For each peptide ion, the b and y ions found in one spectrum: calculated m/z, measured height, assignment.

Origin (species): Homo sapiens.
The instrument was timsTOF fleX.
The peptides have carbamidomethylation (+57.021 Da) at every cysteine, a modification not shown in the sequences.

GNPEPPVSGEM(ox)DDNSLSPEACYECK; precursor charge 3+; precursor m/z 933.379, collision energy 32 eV
307.1435;327 [y2]
398.1670;327 [b4]
436.1860;149 [y3]
480.1835;366 [y7 2+]
528.7099;703 [y8 2+]
572.2259;723 [y9 2+]
599.2494;282 [y4]
628.7679;352 [y10 2+]
672.2839;664 [y11 2+]
691.3409;723 [b7]
729.3054;555 [y12 2+]
759.2800;198 [y5]
778.3730;648 [b8]
786.8189;198 [y13 2+]
830.3171;193 [y6]
917.8500;366 [y15 2+]
964.4371;248 [b10]
1010.8821;223 [y17 2+]
1054.3981;505 [y18 2+]
1056.4125;1000 [y8]
1111.4724;104 [b11]
1143.4446;658 [y9]
1152.4587;94 [y20 2+]
1200.9851;579 [y21 2+]
1256.5286;208 [y10]
1265.5063;396 [y22 2+]
1343.5607;49 [y11]
1457.6035;45 [y12]
1542.6013;89 [b15]

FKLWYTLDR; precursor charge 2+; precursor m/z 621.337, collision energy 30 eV
276.1707;369 [b2]
389.2547;468 [b3]
403.2299;397 [y3]
504.2776;376 [y4]
575.3340;369 [b4]
667.3409;248 [y5]
738.3973;326 [b5]
839.4451;149 [b6]
853.4203;1000 [y6]
952.5291;312 [b7]
966.5043;879 [y7]
1067.5560;227 [b8]
1094.5994;319 [y8]

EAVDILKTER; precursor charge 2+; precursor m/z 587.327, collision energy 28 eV
405.2092;548 [y3]
415.1823;484 [b4]
528.2664;185 [b5]
533.3042;508 [y4]
641.3505;355 [b6]
646.3882;484 [y5]
759.4723;508 [y6]
769.4454;242 [b7]
874.4993;1000 [y7]
973.5677;476 [y8]
999.5357;395 [b9]

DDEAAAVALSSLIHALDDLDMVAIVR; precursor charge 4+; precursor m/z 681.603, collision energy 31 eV
458.3085;662 [y4]
557.3770;735 [y5]
573.2151;838 [b6]
672.2835;1000 [b7]
688.4174;456 [y6]
789.4121;132 [b16 2+]
790.9269;868 [y14 2+]
803.4444;985 [y7]
1026.5615;985 [y19 2+]
1031.5554;824 [y9]

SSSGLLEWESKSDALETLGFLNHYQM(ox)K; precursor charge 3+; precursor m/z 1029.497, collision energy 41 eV
432.2089;967 [b5]
585.2701;1000 [y4]
674.3356;783 [b7]
949.4560;867 [y7]
989.4575;200 [b9]
1096.5244;883 [y8]
1266.6300;150 [y10]

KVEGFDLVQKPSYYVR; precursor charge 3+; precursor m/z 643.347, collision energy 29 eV
357.2133;139 [b3]
392.7030;340 [y6 2+]
437.2507;143 [y3]
456.7505;154 [y7 2+]
520.7798;351 [y8 2+]
561.3031;216 [b5]
570.3140;232 [y9 2+]
600.3140;108 [y4]
626.8561;351 [y10 2+]
676.3301;170 [b6]
687.3461;413 [y5]
746.3958;305 [b13 2+]
784.3988;1000 [y6]
786.4145;479 [y13 2+]
789.4141;251 [b7]
850.9358;313 [y14 2+]
888.4825;293 [b8]
900.4700;255 [y15 2+]
912.4938;714 [y7]
1016.5411;193 [b9]
1040.5524;220 [y8]
1144.6361;108 [b10]
1252.7048;70 [y10]